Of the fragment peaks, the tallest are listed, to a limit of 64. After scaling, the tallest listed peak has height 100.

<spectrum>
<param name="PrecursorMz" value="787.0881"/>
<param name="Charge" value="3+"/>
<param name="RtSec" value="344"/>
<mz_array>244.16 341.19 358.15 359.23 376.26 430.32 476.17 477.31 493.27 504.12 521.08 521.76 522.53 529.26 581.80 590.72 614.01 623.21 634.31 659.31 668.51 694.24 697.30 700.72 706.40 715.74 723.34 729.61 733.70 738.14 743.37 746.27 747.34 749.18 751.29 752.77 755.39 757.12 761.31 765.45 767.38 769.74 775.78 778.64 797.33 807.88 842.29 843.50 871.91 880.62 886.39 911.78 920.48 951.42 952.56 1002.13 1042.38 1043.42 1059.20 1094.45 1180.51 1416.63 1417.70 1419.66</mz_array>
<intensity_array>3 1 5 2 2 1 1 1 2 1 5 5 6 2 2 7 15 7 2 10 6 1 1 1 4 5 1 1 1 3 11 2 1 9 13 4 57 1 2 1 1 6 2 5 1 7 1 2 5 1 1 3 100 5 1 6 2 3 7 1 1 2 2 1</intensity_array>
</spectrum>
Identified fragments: 521.76 [y7++], 715.74 [y10++], 751.29 [y11++], 920.48 [y15++], 614.01 [y15+++], 749.18 [y18+++], 244.16 [b2], 358.15 [b3], 521.08 [b4], 1043.42 [b10], 493.27 [a4], 659.31 [b12++ or y9++], 359.23 [b3 M+1]
Assignment: DQNYPGAIAIHHPNVAEK[TMT6plex]R [0.99]
PTMs: a TMT 6/10/11-plex tag on K18 | Formula: C101[13C]4H164N31[15N]O30 | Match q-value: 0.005 | Protein: Protease 1 (P15636) | Taxon: Achromobacter lyticus | Neutral mass: 2358.242 Da | Stretches of unproven order: P5-I8, P13-R19

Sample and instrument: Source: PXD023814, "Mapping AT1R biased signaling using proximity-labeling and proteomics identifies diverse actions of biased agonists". The sample material stems from Homo sapiens. The sample: material: cells (streptavidin-enriched proximity-labeled proteins); genotype: doxycycline-inducible AT1R-APEX overexpression; extract: biotin-streptavidin enrichment; method: TMT multiplexed labeling, Orbitrap. Proteolytic enzyme: trypsin. Acquired with CID fragmentation. Fragment m/z values are accurate only to about 0.5.